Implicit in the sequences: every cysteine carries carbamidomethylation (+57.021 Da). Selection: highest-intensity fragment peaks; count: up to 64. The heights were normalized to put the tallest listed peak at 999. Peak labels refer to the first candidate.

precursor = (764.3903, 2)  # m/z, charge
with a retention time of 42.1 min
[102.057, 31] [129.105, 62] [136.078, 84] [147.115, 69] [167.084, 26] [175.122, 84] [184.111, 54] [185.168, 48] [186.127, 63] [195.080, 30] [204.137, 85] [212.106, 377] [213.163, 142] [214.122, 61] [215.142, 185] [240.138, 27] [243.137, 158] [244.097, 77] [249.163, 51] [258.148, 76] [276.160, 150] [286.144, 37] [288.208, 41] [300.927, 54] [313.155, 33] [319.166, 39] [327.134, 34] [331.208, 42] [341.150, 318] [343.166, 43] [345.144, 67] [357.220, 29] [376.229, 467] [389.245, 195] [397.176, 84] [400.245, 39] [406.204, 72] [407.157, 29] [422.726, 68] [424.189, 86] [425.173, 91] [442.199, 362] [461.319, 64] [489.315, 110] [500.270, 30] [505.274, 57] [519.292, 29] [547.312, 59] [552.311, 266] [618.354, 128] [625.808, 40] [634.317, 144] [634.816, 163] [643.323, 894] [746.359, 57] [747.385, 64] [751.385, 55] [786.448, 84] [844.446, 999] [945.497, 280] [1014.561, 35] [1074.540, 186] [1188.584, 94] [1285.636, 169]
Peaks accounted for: y1 +R (175.122), y2 +L (288.208), y4 +CV (547.312), y5 +A (618.354), y6 +E (747.385), y7 +P (844.446), y7++ (422.726), y8 +T (945.497), y9 +E (1074.540), y10 +N (1188.584), y11 +P (1285.636), y11++ (643.323), b2 +LE (243.137), y11-H2O++ (634.317), y11-NH3++ (634.816), a2 (215.142), int PN-CO (184.111), int VL-CO (185.168), int PN (212.106), int VL (213.163), int NE (244.097), int NET-H2O (327.134), int EPN (341.150), int NET (345.144), int PNET (442.199), imm E (102.057)
Leading candidate: LEPNETPEACVLR (confidence 99%)
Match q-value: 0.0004

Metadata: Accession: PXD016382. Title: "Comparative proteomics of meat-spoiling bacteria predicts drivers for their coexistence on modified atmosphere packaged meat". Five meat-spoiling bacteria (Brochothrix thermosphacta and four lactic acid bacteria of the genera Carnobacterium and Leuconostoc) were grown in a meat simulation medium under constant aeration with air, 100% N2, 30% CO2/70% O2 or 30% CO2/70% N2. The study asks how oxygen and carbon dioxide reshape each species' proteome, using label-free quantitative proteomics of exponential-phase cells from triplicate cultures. Conditions of this sample: material: bacterial cells; medium: meat simulation medium; time: exponential growth phase. The digesting enzyme was trypsin. Tandem mass spectra were obtained on Q Exactive HF-X by means of HCD fragmentation.